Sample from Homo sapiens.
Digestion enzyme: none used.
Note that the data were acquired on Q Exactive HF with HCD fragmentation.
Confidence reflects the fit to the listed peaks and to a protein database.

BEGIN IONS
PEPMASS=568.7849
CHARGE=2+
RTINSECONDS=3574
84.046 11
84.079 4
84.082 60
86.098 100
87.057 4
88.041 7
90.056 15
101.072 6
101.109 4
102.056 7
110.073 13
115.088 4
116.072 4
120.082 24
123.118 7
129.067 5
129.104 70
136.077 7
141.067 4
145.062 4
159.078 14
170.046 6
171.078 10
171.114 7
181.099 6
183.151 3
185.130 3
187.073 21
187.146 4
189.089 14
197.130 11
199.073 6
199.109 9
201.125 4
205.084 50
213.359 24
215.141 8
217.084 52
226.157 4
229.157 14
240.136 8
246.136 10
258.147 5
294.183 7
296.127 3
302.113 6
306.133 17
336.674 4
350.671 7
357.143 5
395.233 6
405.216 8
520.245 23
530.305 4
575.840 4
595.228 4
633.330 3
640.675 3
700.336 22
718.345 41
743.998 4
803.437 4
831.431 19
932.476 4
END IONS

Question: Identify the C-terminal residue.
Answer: Alanine (A).

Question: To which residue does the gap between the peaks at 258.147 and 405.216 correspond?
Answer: The two peaks differ by 147.069; this matches phenylalanine (F), residue mass 147.068.

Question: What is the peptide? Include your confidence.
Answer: {"KEFDPTITDA": "99%"}

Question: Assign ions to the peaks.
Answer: [(84.046, "immonium E-18"), (84.082, "immonium K-17"), (86.098, "immonium L/I"), (88.041, "immonium D"), (90.056, "y1"), (101.109, "a1"), (102.056, "immonium E"), (120.082, "immonium F"), (171.114, "int(PT-28)"), (181.099, "int(PT-18)"), (187.073, "y2-18"), (187.146, "int(TI-28)"), (189.089, "int(TD-28)"), (197.130, "int(TI-18)"), (199.073, "int(TD-18)"), (199.109, "int(PT)"), (205.084, "y2"), (215.141, "int(TI)"), (217.084, "int(TD)"), (240.136, "b2-18"), (258.147, "b2"), (306.133, "y3"), (350.671, "b6-18^2"), (405.216, "b3"), (520.245, "b4"), (700.336, "b6-18"), (718.345, "b6"), (803.437, "a7"), (831.431, "b7"), (932.476, "b8")]

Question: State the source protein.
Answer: Caldesmon (CALD1, Q05682), residues 119 to 128.

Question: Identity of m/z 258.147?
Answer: m/z 258.147 is b2: the first 2 residues (KE), charge 1+.